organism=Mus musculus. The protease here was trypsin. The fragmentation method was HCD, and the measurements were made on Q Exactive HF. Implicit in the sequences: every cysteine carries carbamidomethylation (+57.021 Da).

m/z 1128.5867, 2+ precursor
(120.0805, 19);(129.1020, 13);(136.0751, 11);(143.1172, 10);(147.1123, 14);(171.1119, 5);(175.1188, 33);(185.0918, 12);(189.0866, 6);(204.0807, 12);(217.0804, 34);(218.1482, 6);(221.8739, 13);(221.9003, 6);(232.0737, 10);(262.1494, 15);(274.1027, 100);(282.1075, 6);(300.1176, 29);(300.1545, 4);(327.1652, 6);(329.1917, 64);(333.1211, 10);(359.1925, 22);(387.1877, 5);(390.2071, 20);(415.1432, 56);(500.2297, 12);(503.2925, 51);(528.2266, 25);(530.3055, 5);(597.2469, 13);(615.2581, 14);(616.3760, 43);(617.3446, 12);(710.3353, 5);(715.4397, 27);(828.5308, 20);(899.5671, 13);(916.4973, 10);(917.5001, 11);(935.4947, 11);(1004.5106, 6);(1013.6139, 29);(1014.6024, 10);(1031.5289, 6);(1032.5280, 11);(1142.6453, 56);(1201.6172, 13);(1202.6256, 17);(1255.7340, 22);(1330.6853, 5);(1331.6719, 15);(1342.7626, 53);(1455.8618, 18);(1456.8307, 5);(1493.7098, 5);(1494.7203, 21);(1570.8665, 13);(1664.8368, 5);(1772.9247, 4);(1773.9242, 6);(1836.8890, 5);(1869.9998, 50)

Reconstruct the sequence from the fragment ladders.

Precursor at m/z 1128.5867 and 2+, hence neutral mass 2255.159 Da.

With water plus a proton (19.018) as the starting point, the y ladder from the C-terminus reads:
y1 175.1188: +156.1010 = R
y2 262.1494: +87.0306 = S
y3 390.2071: +128.0577 = Q
y4 503.2925: +113.0854 = L/I
y5 616.3760: +113.0835 = L/I
y6 715.4397: +99.0637 = V
y7 828.5308: +113.0911 = L/I
y8 899.5671: +71.0363 = A
y9 1013.6139: +114.0468 = N
y10 1142.6453: +129.0314 = E
y11 1255.7340: +113.0887 = L/I
y12 1342.7626: +87.0286 = S
y13 1455.8618: +113.0992 = L/I
y? 1869.9998: +414.1380 = residues not identified by this step
Intact peptide (MH+) less the final y ion: 386.17 = residues not identified by this step

b ions: N-terminus first, starting mass one proton (1.007):
b2 217.0804: +216.0731 = possibly D + T, or E + S (order not shown)
b3 274.1027: +57.0223 = G
b4 387.1877: +113.0850 = L/I

That gives [216.0731 Da]GL[414.1380 Da]LSLENALVLLQSR; these steps do not settle the rest. Any L could be I.

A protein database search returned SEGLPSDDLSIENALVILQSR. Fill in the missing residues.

SE weighs 216.075, for the gap of 216.0731.
PSDD weighs 414.139, for the gap of 414.1380.
Its calculated mass is 2255.165 Da, and the precursor gives 2255.159.

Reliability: 99%
Fragment ions:
b_3 274.10
y_10 1142.65
int. PSDD 415.14
y_12 1342.76
y_4 503.29
y_17 1870.00
y_5 616.38
b_2 217.08
y_1 175.12
y_9 1013.61
int. PSD 300.12
y_6 715.44
int. PSDDL 528.23
a_4 359.19
y_11 1255.73
y_3 390.21
y_7 828.53
y_13 1455.86
y_2 262.15
int. PSDDLS 615.26
y_8 899.57
y_14 1570.87
int. PS 185.09
y_17 2+ 935.49
int. GL-CO 143.12
y_16 iso1 1773.92
int. PSD-H2O 282.11
a_2 189.09
int. GL 171.11
b_4 387.19
int. EGL 300.15
y_16 1772.92